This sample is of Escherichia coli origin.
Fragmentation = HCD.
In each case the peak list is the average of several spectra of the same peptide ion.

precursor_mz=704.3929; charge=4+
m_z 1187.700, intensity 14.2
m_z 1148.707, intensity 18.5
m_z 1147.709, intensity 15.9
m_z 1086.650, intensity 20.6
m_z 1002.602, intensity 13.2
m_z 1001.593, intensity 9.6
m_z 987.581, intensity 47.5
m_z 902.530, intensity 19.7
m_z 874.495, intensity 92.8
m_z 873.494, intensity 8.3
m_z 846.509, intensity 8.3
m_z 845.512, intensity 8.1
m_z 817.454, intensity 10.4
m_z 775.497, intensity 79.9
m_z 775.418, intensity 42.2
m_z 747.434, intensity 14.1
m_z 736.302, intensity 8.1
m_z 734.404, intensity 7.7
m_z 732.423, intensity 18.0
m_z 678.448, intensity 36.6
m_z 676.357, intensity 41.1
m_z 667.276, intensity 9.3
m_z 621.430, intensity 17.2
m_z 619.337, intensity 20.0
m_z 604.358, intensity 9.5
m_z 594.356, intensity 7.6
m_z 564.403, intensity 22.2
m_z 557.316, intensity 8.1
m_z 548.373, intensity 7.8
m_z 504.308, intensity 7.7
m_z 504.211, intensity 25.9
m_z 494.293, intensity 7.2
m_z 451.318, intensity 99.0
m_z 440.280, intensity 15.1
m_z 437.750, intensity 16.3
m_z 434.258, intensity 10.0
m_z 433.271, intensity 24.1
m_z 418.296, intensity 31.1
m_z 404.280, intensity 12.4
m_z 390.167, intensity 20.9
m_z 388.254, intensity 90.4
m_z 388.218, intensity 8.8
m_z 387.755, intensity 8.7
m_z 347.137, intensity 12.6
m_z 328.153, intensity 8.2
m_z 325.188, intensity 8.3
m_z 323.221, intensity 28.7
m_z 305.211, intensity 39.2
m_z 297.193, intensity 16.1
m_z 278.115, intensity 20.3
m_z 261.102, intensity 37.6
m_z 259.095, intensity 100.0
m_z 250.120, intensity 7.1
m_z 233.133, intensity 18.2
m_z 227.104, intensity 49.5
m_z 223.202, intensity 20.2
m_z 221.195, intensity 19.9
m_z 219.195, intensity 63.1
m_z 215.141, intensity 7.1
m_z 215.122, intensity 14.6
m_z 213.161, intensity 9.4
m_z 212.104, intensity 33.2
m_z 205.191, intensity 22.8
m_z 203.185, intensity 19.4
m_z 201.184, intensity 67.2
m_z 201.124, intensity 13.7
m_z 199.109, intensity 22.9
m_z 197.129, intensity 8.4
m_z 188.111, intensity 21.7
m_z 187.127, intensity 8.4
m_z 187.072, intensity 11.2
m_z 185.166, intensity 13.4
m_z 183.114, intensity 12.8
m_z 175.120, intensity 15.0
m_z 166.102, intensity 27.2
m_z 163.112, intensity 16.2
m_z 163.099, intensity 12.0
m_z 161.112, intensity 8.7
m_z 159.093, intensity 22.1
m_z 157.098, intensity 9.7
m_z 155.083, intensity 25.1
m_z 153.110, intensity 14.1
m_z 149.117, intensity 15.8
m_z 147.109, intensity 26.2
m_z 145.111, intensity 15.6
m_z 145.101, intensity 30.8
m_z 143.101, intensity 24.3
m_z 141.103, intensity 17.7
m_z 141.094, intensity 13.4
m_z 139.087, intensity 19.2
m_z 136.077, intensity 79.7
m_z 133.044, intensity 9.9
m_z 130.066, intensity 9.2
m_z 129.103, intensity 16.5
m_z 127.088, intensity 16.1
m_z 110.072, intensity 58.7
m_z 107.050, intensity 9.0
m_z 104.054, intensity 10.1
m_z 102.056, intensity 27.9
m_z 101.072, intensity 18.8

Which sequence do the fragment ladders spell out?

At charge 4+, a precursor m/z of 704.3929 gives a neutral mass of 2813.542 Da.

y series read C-terminus first; origin at water plus a proton (19.018):
y1 451.318: +432.300 = K(+304.21)
y2 564.403: +113.085 = L/I
y3 621.430: +57.027 = G
y4 678.448: +57.018 = G
y5 775.497: +97.049 = P
Beyond the last y ion, up to the whole peptide (MH+): 2039.05 = a stretch that the mass alone does not identify

The b-ion series, read from the N-terminus, with a start of 1.007 (one proton):
b1 433.271: +432.264 = Q with the terminal +304.21
b2 504.308: +71.037 = A
b3 619.337: +115.029 = D
b4 676.357: +57.020 = G
b5 775.418: +99.061 = V
b6 874.495: +99.077 = V
b7 987.581: +113.086 = L/I
b8 1086.650: +99.069 = V
b9 1187.700: +101.050 = T

Between the cleavages of b 1187.700 and y 775.497, by the precursor mass: 852.36 = a stretch that the mass alone does not identify

Together the steps give (itraq8)-QADGVVLVT<852.36>PGGLK(itraq8), with each open stretch written as its mass. I and L are not distinguished.

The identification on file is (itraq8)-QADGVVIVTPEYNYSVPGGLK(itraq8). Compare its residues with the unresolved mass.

- PEYNYSV: calculated 852.365, observed 852.36
Whole peptide: calculated 2813.542 Da, measured 2813.542.

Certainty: 99%
Peak identities:
  451.318 y1
  564.403 y2
  621.430 y3
  678.448 y4
  775.497 y5
  388.254 y5 2+
  433.271 b1
  504.308 b2
  619.337 b3
  676.357 b4
  775.418 b5
  874.495 b6
  987.581 b7
  1086.650 b8
  1187.700 b9
  747.434 a5
  846.509 a6
  212.104 int. PGG
  325.188 int. PGGL
  328.153 int. TPE
  390.167 int. PEY
  504.211 int. PEYN
  667.276 int. PEYNY
  101.072 immonium Q
  102.056 immonium E
  136.077 immonium Y
  305.211 tag ion